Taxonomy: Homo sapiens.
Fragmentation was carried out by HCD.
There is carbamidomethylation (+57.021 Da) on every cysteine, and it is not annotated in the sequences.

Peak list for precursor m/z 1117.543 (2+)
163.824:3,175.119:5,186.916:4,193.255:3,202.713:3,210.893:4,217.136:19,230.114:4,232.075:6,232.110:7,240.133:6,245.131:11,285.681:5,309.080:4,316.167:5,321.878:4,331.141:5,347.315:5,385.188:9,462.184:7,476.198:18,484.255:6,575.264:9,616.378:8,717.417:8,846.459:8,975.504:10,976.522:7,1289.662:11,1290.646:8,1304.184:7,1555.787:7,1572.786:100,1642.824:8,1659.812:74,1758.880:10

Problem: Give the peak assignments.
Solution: {"175.119": "y1 +R", "616.378": "y5", "717.417": "y6 +T", "846.459": "y7 +E", "975.504": "y8 +E", "1289.662": "y11 +SNL", "1572.786": "y14 +PAD", "1659.812": "y15 +S", "1758.880": "y16 +V", "245.131": "b2 +MI", "316.167": "b3 +A", "476.198": "b4 +C", "575.264": "b5 +V", "217.136": "a2", "232.075": "AC internal", "331.141": "ACV internal"}

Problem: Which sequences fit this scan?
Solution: MIACVSPADSNLEETLNTLR (0.99)

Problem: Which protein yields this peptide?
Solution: Chromosome-associated kinesin KIF4A (KIF4A, O95239), residues 309 to 328.